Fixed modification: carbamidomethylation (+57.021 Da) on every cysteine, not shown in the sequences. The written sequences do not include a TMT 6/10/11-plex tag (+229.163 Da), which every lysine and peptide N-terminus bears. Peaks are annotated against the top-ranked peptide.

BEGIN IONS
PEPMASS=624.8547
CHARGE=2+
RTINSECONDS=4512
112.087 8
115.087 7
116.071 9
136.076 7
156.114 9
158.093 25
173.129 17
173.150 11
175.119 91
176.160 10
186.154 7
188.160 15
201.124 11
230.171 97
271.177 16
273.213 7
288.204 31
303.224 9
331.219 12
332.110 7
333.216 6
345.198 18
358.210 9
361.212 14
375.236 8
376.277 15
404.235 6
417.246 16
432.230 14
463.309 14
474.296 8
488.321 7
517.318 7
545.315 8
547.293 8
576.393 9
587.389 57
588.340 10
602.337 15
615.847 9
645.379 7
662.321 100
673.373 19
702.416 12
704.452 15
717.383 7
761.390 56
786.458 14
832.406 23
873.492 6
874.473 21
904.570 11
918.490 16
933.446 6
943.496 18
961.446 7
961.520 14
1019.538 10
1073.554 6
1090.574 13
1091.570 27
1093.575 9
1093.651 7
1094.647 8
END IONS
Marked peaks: 112.087 immonium R-NH3, 158.093 y1-NH3, 173.129 int. LS-CO, 175.119 y1, 201.124 int. LS, 230.171 cleaved tag, 271.177 y2-NH3, 288.204 y2, 303.224 a1, 331.219 b1, 332.110 int. SED, 358.210 y3-NH3, 375.236 y3, 488.321 y4, 547.293 b3, 587.389 y5, 615.847 prec-H2O²⁺, 662.321 b4, 702.416 y6, 761.390 b5, 874.473 b6, 918.490 y8, 943.496 b7-H2O
Best match: TSEDVLSIR
Confidence: secure
Lower-ranked matches: none found
Modified residues: only the fixed ones; Molecular formula: C50[13C]4H94N13[15N]O19; Calculated mass: 1247.6924 Da; Precursor mass error: +1.9 ppm; Bonds covered: 7 of 8; Protein match: Pyruvate kinase 2 (PYK2, P52489); Residues: 219-227; Observed mass: 1247.695 Da; Residues the ladder does not order: S2-E3
Probable co-eluting peptide: DSLGALSK, 2+, precursor 624.88. Ions: 376.277 y1, 432.230 b2, 463.309 y2, 545.315 b3, 576.393 y3, 602.337 b4, 673.373 b5, 704.452 y5, 786.458 b6, 873.492 b7, 904.570 y7

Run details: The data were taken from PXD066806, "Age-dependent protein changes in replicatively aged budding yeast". Material from Saccharomyces cerevisiae was analysed. Recorded for this sample: strain: BY4743 (diploid); material: isolated nuclei. The sample was digested using trypsin. Acquisition instrument: Q Exactive.